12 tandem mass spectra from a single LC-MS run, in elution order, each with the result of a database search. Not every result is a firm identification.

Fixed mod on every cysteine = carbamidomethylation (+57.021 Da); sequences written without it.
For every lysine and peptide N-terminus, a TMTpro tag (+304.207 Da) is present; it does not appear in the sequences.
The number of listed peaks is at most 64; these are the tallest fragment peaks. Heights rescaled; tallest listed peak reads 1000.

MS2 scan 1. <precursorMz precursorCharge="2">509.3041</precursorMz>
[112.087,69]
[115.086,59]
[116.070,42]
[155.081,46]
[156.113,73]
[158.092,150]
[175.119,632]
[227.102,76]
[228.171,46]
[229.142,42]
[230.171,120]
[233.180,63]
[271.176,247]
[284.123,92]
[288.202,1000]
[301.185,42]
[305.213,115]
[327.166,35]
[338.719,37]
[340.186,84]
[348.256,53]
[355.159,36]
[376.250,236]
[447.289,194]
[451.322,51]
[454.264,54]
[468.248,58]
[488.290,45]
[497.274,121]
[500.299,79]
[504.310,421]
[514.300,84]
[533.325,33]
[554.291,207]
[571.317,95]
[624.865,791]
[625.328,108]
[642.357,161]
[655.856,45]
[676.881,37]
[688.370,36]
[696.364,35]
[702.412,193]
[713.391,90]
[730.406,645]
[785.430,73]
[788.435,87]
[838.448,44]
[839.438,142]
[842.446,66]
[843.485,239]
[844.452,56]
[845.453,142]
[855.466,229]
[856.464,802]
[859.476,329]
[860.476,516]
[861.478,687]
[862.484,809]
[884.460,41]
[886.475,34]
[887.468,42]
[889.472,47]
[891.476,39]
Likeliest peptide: AAGPELR
Probability correct: 0.90
Molecular formula: C38[13C]7H77N11[15N]2O13 | Monoisotopic mass: 1016.5939 Da | Mass error: -0.3 ppm | Backbone bonds with an ion: 5 of 6
Fragment matches:
ion	m/z
R-NH3 immonium	112.087
internal GP	155.081
y1-NH3	158.092
y1	175.119
internal PE	227.102
y2-NH3	271.176
internal GPE	284.123
y2	288.202
whole tag	305.213
internal PEL	340.186
a1	348.256
internal AGPE	355.159
b1	376.250
b2	447.289
y4-NH3	497.274
prec-H2O++	500.299
b3	504.310
y4	514.300
y5-NH3	554.291
y5	571.317
y6-NH3	625.328
y6	642.357
a5	702.412
b5	730.406
b6	843.485

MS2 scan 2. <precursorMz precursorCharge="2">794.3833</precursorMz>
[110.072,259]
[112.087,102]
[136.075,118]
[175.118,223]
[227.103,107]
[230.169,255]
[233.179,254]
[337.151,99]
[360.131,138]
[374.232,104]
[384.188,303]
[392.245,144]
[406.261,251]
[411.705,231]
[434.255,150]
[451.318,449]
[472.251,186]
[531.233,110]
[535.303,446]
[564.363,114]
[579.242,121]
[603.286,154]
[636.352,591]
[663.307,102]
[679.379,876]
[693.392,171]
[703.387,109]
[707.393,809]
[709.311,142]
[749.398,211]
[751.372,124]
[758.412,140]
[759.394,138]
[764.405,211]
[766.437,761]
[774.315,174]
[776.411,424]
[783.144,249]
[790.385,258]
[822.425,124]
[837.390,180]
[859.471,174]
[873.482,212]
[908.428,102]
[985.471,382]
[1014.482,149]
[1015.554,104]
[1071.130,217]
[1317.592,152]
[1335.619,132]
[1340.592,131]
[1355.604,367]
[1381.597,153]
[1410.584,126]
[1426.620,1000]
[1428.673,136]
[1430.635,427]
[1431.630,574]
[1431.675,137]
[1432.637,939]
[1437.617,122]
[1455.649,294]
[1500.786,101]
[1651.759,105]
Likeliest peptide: SAGCAAYMAPER
Probability correct: 0.90
Molecular formula: C60[13C]7H107N17[15N]2O21S2 | Monoisotopic mass: 1586.7506 Da | Mass error: +0.9 ppm | Backbone bonds with an ion: 6 of 11
Fragment matches:
ion	m/z
R-NH3 immonium	112.087
Y immonium	136.075
y1	175.118
y3-NH3	384.188
b1	392.245
y4	472.251
y5	603.286
b5	751.372
y7	837.390
y8	908.428
b7	985.471

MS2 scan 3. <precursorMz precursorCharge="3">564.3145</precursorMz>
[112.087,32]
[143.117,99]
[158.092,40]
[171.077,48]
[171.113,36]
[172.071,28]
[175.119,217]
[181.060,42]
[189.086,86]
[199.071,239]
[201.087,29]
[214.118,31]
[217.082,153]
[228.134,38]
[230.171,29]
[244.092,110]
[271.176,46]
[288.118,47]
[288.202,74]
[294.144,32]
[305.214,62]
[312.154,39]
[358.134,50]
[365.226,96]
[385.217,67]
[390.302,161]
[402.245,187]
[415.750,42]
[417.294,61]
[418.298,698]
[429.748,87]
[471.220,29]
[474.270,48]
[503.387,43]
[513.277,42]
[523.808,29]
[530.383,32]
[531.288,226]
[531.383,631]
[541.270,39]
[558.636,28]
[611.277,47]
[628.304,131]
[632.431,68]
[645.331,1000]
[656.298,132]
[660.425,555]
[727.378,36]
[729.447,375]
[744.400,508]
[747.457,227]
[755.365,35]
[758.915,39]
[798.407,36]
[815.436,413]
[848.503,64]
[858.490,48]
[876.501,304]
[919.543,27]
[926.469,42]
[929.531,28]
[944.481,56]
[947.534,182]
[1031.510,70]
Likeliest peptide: LLESEAVNENLR
Probability correct: 0.99
Molecular formula: C66[13C]7H124N18[15N]2O25 | Monoisotopic mass: 1689.9222 Da | Mass error: -0.3 ppm | Backbone bonds with an ion: 11 of 11
Fragment matches:
ion	m/z
R-NH3 immonium	112.087
internal AV-CO	143.117
y1-NH3	158.092
internal AV	171.113
y1	175.119
internal ES-CO	189.086
internal ES-H2O	199.071
internal EA	201.087
internal VN	214.118
internal ES	217.082
internal NL	228.134
internal NE	244.092
y2-NH3	271.176
internal SEA	288.118
y2	288.202
whole tag	305.214
internal NEN	358.134
y3-NH3	385.217
a1	390.302
y3	402.245
b1	418.298
internal NENL	471.220
a2	503.387
y4-H2O	513.277
y4	531.288
b2	531.383
prec-NH3+++	558.636
y5-NH3	628.304
a3	632.431
y5	645.331
b3	660.425
y6-NH3	727.378
b4-H2O	729.447
y6	744.400
b4	747.457
y7-NH3	798.407
y7	815.436
a5	848.503
b5-H2O	858.490
b5	876.501
a6	919.543
y8-H2O	926.469
b6-H2O	929.531
y8	944.481
b6	947.534
y9	1031.510

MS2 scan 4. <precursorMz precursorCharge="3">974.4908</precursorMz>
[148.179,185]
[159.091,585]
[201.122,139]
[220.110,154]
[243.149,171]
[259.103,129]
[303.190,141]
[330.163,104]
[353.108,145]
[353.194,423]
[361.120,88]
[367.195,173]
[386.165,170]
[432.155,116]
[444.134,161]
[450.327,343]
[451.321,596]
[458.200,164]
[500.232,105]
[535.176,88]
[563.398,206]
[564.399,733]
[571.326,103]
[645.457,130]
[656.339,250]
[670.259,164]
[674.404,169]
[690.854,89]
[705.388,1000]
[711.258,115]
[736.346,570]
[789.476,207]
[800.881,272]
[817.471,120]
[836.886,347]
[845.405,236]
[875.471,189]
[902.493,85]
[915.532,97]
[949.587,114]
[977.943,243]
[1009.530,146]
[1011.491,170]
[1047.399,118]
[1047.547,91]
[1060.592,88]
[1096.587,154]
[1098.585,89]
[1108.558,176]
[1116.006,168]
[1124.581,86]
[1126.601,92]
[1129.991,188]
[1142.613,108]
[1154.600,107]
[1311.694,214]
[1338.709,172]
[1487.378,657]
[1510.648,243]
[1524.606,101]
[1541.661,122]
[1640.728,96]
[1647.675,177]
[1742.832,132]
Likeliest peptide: REDSGLYWCEAATEDGNVLK
Probability correct: 0.90
Molecular formula: C114[13C]14H199N29[15N]4O42S | Monoisotopic mass: 2920.4522 Da | Mass error: -0.6 ppm | Backbone bonds with an ion: 8 of 19
Fragment matches:
ion	m/z
W immonium	159.091
b3++	353.194
internal CEA	361.120
internal DGNV	386.165
internal CEAA	432.155
y1	451.321
y2	564.399
b8++	656.339
b3	705.388
b9++	736.346
b10++	800.881
b14-H2O++	977.943
y7-H2O	1060.592
b7-NH3	1108.558
b17++	1129.991
b12	1742.832

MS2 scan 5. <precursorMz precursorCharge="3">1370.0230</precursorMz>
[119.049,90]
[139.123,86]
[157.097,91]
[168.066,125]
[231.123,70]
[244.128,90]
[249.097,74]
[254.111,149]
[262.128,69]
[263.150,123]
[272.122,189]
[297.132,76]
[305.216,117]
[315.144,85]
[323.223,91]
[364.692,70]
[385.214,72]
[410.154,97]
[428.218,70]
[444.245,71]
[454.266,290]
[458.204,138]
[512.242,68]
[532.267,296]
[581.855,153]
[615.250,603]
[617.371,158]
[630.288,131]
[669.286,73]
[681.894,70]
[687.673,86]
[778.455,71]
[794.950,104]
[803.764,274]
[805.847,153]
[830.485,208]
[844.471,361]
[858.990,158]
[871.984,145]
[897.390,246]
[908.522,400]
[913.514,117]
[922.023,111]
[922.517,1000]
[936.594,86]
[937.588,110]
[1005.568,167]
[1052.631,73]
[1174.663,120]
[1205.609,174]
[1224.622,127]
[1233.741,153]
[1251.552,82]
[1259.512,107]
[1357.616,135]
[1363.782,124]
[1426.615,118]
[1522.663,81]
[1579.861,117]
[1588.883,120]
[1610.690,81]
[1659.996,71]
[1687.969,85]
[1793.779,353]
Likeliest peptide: EAKPGAAEPEVGVPSSLSPSSPSSSWTETDVEER
Probability correct: 0.90
Molecular formula: C164[13C]14H281N41[15N]4O65 | Monoisotopic mass: 4107.0417 Da | Mass error: +1.3 ppm | Backbone bonds with an ion: 11 of 33
Fragment matches:
ion	m/z
internal AAE-H2O	254.111
internal AAE	272.122
whole tag	305.216
y5-H2O++	315.144
y4	532.267
b6++	581.855
b7++	617.371
b8++	681.894
b10++	794.950
b11++	844.471
y16++	897.390
b13-H2O++	913.514
b13++	922.517
b3	937.588
b15-H2O++	1005.568
b7	1233.741
y10	1251.552
y13	1522.663
b10	1588.883
b11	1687.969
y16	1793.779

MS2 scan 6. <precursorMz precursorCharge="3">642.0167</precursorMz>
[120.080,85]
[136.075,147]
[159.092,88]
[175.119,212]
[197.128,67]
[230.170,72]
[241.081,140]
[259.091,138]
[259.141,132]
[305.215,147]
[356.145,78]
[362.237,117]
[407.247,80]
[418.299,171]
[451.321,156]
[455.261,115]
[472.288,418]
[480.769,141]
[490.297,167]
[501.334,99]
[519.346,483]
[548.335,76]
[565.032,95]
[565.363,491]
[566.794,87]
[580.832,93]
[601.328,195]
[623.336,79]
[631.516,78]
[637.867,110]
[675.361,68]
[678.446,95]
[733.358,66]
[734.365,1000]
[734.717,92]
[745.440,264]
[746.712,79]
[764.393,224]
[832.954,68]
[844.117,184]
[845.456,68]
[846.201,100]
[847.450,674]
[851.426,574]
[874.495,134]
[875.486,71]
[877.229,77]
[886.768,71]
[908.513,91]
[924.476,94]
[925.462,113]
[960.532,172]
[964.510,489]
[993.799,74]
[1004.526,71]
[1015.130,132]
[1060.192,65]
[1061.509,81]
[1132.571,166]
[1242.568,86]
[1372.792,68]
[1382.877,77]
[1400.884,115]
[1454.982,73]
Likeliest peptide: GQEDLILSYEPVTR
Probability correct: 0.99
Molecular formula: C79[13C]7H139N19[15N]2O28 | Monoisotopic mass: 1923.0274 Da | Mass error: +0.5 ppm | Backbone bonds with an ion: 10 of 13
Fragment matches:
ion	m/z
Y immonium	136.075
y1	175.119
internal PV	197.128
y2-NH3	259.141
whole tag	305.215
b1	362.237
y4-NH3	455.261
y4	472.288
b2	490.297
y5	601.328
b4	734.365
y6	764.393
b5	847.450
y7	851.426
b6	960.532
y8	964.510

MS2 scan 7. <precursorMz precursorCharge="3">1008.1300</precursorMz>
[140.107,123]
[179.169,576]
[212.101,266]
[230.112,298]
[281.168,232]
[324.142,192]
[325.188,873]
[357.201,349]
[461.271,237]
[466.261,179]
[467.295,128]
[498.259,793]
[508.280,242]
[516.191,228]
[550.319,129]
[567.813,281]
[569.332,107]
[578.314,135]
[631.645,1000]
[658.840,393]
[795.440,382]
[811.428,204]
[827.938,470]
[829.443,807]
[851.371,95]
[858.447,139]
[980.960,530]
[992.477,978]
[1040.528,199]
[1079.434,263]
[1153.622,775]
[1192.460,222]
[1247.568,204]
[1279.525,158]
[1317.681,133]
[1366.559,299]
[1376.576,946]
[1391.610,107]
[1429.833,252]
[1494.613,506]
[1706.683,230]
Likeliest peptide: YTPYPNLYPDQSPSEDWTMEER
Probability correct: 0.90
Molecular formula: C129[13C]7H193N29[15N]2O45S | Monoisotopic mass: 3021.3663 Da | Mass error: +0.6 ppm | Backbone bonds with an ion: 9 of 21
Fragment matches:
ion	m/z
y5-H2O++	324.142
internal PNL	325.188
b2	569.332
b4-H2O	811.428
b4	829.443
y6	851.371
b6	1040.528
b7	1153.622
y10	1279.525
y11	1366.559
y12	1494.613
y14	1706.683

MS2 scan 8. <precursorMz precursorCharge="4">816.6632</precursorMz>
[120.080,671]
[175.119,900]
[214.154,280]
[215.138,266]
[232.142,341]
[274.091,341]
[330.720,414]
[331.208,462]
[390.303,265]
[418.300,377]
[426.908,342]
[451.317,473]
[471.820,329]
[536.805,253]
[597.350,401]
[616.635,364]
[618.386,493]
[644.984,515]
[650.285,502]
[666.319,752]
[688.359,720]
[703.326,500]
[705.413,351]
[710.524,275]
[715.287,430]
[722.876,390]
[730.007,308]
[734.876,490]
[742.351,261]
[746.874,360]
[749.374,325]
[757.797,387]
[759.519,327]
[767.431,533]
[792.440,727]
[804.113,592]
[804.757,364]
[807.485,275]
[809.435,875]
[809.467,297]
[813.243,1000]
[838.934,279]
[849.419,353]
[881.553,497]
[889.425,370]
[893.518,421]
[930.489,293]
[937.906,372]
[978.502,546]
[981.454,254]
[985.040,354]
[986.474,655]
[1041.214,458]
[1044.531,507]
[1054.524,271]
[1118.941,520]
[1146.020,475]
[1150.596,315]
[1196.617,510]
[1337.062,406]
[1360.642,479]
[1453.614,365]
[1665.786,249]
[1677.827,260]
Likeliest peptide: IFEDPENPHHEQAMQLLLEEDIVGR
Probability correct: 0.90
Molecular formula: C137[13C]7H224N36[15N]2O46S | Monoisotopic mass: 3262.6253 Da | Mass error: -0.5 ppm | Backbone bonds with an ion: 9 of 24
Fragment matches:
ion	m/z
F immonium	120.080
y1	175.119
y2	232.142
y3	331.208
a1	390.303
b1	418.300
y6	688.359
b15+++	703.326
b4	809.435
b12++	889.425
y8	930.489
b14-H2O++	981.454

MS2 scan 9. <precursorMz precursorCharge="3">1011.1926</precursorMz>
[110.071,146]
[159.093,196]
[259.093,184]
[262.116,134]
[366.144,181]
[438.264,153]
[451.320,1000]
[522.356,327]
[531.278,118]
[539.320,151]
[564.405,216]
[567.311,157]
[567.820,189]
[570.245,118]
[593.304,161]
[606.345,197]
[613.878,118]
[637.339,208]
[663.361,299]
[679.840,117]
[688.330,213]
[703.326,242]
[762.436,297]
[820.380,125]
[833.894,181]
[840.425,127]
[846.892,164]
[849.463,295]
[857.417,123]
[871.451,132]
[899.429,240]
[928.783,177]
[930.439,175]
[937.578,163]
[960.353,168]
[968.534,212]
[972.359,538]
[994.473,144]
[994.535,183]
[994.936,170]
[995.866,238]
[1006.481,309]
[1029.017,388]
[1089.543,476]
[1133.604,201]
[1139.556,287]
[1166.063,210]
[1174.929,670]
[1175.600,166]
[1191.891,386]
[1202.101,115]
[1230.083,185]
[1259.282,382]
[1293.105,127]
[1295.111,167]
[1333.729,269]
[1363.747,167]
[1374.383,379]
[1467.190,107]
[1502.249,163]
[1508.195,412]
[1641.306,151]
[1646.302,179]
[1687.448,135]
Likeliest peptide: DSVGVSGNLSLPTTEEFEDDAIK
Probability correct: 0.90
Molecular formula: C119[13C]14H213N27[15N]4O48 | Monoisotopic mass: 3030.5530 Da | Mass error: +1.0 ppm | Backbone bonds with an ion: 10 of 22
Fragment matches:
ion	m/z
y1	451.320
y2	564.405
b3	606.345
b4	663.361
b5	762.436
b6	849.463
y22+++	871.451
y6	994.535
b9	1133.604
b11	1333.729

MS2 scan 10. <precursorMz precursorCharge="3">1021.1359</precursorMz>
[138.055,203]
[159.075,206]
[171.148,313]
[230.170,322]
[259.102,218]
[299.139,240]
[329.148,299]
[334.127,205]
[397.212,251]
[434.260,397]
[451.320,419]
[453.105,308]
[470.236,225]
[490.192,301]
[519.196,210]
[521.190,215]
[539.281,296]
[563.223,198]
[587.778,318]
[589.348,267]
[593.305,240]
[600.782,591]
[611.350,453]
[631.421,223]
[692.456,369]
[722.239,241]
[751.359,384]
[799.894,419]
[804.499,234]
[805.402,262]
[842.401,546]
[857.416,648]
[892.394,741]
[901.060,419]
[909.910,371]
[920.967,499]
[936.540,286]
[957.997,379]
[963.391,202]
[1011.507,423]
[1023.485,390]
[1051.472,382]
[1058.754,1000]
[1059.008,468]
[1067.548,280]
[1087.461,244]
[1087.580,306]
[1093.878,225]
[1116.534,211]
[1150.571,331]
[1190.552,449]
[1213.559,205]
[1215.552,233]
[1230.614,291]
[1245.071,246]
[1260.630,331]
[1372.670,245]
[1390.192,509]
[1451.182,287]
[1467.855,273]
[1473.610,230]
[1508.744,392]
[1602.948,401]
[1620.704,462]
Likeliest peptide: YNQM[Oxidation]DDLLADFDSPCVMDCK
Probability correct: 0.90
Molecular formula: C117[13C]14H203N27[15N]4O44S4 | Monoisotopic mass: 3060.3834 Da | Mass error: +0.8 ppm | Backbone bonds with an ion: 6 of 19
Fragment matches:
ion	m/z
y1	451.320
y5-NH3++	470.236
y2	611.350
b4	857.416
b6	1087.461
y6	1116.534
y7	1213.559

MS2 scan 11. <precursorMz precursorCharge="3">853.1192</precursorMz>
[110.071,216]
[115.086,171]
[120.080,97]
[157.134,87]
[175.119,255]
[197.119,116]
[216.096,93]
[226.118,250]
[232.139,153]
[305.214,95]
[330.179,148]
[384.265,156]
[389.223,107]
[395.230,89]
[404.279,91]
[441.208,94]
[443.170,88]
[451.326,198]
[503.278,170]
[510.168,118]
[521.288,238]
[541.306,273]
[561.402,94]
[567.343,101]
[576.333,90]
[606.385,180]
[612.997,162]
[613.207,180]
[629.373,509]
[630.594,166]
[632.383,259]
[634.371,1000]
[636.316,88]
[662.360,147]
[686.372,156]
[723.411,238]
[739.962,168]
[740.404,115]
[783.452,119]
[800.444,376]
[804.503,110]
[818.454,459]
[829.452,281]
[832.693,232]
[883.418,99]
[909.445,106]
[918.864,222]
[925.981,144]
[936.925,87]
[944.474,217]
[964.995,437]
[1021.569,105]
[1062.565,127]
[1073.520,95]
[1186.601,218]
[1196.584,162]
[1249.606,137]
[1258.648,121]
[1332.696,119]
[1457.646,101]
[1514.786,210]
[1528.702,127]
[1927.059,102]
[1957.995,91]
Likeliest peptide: SEIPSPQSQLLEDAEANLVGR
Probability correct: 0.99
Molecular formula: C103[13C]7H182N28[15N]2O39 | Monoisotopic mass: 2556.3356 Da | Mass error: +0.1 ppm | Backbone bonds with an ion: 12 of 20
Fragment matches:
ion	m/z
y1	175.119
internal QS	216.096
internal PQ	226.118
y2	232.139
whole tag	305.214
internal IPSP	395.230
internal PQSQ	441.208
b2-H2O	503.278
b2	521.288
y5-NH3	541.306
a3	606.385
y6	629.373
b3	634.371
y7-H2O	740.404
b5-H2O	800.444
b5	818.454
y8	829.452
y9	944.474
y10	1073.520
y11	1186.601
b9	1258.648
y14	1514.786

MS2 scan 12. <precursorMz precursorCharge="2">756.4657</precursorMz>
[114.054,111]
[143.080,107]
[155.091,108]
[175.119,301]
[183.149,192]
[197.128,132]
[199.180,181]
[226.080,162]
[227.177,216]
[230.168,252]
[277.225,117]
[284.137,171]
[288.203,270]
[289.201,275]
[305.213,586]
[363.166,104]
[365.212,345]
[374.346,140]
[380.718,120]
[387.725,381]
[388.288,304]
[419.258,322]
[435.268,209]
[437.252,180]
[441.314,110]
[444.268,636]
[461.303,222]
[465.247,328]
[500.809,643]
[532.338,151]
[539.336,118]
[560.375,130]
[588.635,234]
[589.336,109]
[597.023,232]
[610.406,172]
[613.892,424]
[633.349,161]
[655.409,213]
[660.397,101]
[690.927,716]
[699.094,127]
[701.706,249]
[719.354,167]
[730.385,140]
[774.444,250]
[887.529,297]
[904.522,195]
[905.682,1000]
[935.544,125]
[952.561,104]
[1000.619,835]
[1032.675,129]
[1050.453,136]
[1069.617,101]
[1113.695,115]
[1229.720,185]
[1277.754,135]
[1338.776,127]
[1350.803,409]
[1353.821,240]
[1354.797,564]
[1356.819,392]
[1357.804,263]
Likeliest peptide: ALAQYLLFLR
Probability correct: 0.60
Fragment matches:
ion	m/z
y1	175.119
y2	288.203
whole tag	305.213
y3	435.268
b3	560.375
y7-NH3	935.544
y7	952.561

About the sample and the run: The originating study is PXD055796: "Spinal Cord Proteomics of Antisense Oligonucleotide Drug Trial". organism=Homo sapiens. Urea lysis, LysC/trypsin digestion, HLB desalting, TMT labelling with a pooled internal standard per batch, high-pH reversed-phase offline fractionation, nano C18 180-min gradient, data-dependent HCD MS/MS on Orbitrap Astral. Recorded for this sample: run type: fraction series; material: spinal cord tissue; extract: high-pH reversed-phase peptide fraction; fraction: 57. Protease for the digest: trypsin. Which instrument and fragmentation? Orbitrap Astral and HCD.